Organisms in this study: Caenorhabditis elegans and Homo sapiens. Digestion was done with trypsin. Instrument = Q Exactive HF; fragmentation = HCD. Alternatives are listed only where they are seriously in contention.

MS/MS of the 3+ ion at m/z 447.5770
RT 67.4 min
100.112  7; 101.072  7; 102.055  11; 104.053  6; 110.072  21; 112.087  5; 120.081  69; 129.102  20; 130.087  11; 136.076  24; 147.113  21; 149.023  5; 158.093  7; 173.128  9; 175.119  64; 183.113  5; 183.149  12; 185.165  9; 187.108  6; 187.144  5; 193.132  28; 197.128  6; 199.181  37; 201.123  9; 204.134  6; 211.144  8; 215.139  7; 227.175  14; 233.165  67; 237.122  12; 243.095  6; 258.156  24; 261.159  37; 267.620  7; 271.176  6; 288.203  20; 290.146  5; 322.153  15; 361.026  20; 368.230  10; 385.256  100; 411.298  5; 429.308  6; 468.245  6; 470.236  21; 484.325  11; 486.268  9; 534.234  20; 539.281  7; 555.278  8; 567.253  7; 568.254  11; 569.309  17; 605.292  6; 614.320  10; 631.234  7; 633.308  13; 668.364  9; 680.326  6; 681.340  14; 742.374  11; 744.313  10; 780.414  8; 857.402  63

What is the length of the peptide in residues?
Its length is 11 residues.

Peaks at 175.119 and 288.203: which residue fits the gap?
The gap equals 113.084 and corresponds to leucine or isoleucine (L/I), which has a residue mass of 113.084.

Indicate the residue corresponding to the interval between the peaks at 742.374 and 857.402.
Delta = 115.028; match: aspartate (D) (residue mass 115.027).

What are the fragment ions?
y1 175.119, y2 288.203, y3 385.256, y3^2 193.132, y4 484.325, y10^2 614.320, b2 227.175, b6 742.374, b7 857.402, y1-NH3 158.093, y2-NH3 271.176, y3-NH3 368.230, a2 199.181, imm. E 102.055, imm. R-NH3 112.087

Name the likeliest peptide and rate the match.
LLRDEDDVPLR (prob. 99%)

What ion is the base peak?
m/z: 385.256 | Ion: y3 | Description: the last 3 residues (PLR), charge 1+

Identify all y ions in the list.
y1, y2, y3, y4 and y10.

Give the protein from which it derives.
RRM domain-containing protein (grld-1, H2KYB8, Caenorhabditis elegans), residues 404 to 414.

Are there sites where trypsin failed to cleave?
missed=1; after R3.